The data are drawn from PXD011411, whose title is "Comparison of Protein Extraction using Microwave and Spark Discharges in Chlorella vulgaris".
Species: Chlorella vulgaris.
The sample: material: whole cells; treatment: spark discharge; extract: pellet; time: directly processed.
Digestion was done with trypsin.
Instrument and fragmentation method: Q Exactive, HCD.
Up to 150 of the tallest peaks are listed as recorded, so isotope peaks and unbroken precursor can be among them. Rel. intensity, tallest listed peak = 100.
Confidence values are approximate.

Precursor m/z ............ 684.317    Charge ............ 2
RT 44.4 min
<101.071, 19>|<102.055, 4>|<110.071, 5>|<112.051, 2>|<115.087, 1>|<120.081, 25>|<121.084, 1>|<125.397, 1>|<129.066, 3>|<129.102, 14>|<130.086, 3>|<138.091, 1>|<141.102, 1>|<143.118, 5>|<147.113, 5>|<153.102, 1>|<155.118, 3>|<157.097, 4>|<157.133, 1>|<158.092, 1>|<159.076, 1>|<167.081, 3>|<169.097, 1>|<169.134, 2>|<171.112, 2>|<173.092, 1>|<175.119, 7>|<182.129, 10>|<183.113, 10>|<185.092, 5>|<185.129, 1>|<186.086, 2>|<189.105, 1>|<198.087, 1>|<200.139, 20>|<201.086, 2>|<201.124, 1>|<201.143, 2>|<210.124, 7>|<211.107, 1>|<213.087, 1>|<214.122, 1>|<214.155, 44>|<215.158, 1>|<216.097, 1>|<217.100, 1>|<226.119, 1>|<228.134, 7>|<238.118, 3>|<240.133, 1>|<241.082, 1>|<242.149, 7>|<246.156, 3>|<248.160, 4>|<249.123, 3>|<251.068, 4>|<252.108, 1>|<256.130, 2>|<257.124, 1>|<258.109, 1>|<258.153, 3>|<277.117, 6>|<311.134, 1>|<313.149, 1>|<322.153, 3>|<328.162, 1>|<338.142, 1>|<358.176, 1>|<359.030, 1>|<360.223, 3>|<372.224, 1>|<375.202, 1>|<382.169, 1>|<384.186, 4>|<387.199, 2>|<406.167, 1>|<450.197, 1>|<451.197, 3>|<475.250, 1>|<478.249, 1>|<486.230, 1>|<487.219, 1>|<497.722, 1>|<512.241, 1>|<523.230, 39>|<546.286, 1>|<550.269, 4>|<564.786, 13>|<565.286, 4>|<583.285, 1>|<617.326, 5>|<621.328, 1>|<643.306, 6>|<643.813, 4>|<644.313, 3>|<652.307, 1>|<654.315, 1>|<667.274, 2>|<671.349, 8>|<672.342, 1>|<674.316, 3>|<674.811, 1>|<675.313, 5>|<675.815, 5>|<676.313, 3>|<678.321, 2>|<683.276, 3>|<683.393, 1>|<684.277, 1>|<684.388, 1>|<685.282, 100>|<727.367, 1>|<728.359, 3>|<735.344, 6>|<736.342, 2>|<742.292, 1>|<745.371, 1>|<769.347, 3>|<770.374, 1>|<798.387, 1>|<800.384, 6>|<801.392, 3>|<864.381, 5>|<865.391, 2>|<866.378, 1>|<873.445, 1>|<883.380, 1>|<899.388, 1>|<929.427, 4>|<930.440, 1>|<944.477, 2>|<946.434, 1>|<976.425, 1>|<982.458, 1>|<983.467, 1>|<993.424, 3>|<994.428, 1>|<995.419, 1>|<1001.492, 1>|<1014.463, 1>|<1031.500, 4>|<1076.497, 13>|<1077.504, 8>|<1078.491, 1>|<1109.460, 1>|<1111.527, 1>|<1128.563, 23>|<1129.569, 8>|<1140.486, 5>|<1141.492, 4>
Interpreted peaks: 101.071 [a1], 102.055 [Imm-E], 120.081 [Imm-F], 121.084 [Imm-F iso1], 158.092 [y1-NH3], 175.119 [y1], 200.139 [a2], 201.143 [a2 iso1], 210.124 [b2-H2O], 211.107 [b2-NH3], 228.134 [b2], 322.153 [y2], 358.176 [b3-NH3], 375.202 [b3], 387.199 [y3-CH4SO], 451.197 [y3], 486.230 [b4-H2O], 487.219 [b4-NH3], 550.269 [y4], 671.349 [y6-CH4SO], 675.313 [precursor-H2O++], 675.815 [precursor-H2O++ iso1], 676.313 [precursor-H2O++ iso2], 678.321 [y5], 735.344 [y6], 736.342 [y6 iso1], 800.384 [y7-CH4SO], 801.392 [y7-CH4SO iso1], 864.381 [y7], 865.391 [y7 iso1], 929.427 [y8-CH4SO], 993.424 [y8], 994.428 [y8 iso1], 1076.497 [y9-CH4SO], 1077.504 [y9-CH4SO iso1], 1140.486 [y9], 1141.492 [y9 iso1]
Interpretation: QVFEEGQVEM(ox)R
Confidence in the match: very high, 99%
Also possible: none close
Mods: oxidation on M10 | Molecular formula: C57H90N16O21S | Calculated mass: 1366.6187 Da | Cleavages seen: 9 of 10 | Neutral mass: 1366.619 Da